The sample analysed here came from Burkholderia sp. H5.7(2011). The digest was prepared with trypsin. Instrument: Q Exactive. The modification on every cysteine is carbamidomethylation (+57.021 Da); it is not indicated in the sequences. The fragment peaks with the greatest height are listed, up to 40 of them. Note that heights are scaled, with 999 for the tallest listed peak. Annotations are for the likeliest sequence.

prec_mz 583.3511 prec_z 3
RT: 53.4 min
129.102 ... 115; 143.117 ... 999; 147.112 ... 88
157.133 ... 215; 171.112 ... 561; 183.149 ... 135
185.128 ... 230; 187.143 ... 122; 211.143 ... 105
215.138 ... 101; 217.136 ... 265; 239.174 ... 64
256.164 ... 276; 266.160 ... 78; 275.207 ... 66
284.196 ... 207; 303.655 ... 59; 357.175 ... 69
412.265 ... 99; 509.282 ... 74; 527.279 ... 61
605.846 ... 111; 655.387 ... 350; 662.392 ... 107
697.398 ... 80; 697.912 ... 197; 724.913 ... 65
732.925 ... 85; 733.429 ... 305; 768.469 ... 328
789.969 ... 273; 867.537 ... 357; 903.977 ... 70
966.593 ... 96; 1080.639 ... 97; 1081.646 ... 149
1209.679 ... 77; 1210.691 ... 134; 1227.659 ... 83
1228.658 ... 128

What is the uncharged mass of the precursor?
1747.031 Da. Working: subtract the proton mass 1.00728 from the m/z, then multiply by 3.

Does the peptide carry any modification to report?
The answer is no.

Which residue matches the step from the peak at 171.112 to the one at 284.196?
Difference 113.084, in line with leucine or isoleucine (L/I) (residue mass 113.084).

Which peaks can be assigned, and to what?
[(147.112, "y1 +K"), (275.207, "y2 +K"), (412.265, "y3 +H"), (655.387, "y6 +GSV"), (768.469, "y7 +L"), (867.537, "y8 +V"), (966.593, "y9 +V"), (1080.639, "y10 +N"), (1209.679, "y11 +E"), (697.398, "y13++ +AL"), (732.925, "y14++ +A"), (171.112, "b2 +AV"), (284.196, "b3 +L"), (129.102, "y1-H2O"), (143.117, "a2"), (157.133, "internal-LA-CO"), (185.128, "internal-LA"), (256.164, "internal-LAA"), (266.160, "internal-HK"), (357.175, "internal-LEN")]

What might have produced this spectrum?
AVLAALENVVLGSVHKK
ID confidence: 99%
Alternatives: n/a

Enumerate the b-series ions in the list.
b2 and b3.

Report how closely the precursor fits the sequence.
Using the theoretical m/z of 583.3525, one obtains an error of -2.4 ppm.